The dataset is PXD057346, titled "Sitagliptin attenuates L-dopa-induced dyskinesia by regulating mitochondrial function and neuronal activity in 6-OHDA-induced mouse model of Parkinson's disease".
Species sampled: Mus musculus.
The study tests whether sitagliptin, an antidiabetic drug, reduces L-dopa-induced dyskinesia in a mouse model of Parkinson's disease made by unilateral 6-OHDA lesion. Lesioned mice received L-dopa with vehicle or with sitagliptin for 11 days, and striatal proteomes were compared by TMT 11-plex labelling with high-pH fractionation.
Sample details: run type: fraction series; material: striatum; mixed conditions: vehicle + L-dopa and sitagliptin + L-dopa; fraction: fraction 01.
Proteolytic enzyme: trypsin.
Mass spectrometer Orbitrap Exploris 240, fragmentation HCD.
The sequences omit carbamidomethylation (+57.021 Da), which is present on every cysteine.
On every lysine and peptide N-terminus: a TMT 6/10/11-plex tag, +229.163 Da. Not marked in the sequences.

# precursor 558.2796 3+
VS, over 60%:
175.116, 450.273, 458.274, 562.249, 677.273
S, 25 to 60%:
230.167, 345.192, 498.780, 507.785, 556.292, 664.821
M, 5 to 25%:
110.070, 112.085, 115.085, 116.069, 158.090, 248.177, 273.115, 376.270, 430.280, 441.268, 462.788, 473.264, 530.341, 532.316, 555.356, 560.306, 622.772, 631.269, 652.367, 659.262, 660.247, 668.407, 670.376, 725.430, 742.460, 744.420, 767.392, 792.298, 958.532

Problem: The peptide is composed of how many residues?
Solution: Residue count: 13.

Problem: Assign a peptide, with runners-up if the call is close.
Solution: {"DLPLGRDN(deam)GQSDR": "99%"}

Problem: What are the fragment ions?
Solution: 112.085 (imm. R-NH3), 158.090 (y1-NH3), 175.116 (y1), 230.167 (cleaved tag), 273.115 (y2-NH3), 345.192 (b1), 430.280 (a2), 441.268 (b6 2+), 458.274 (b2), 498.780 (b7 2+), 556.292 (b8 2+), 562.249 (y5), 659.262 (y6-H2O), 660.247 (y6-NH3), 664.821 (y12 2+), 668.407 (b4), 677.273 (y6), 725.430 (b5), 792.298 (y7)

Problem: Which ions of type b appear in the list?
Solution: b1, b2, b4, b5, b6, b7 and b8.

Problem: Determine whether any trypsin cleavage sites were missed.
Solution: Missed after R6; count 1.

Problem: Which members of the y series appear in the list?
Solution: y1, y5, y6, y7 and y12.

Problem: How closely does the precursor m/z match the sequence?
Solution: The expected m/z is 558.2866, making the error -12.5 ppm.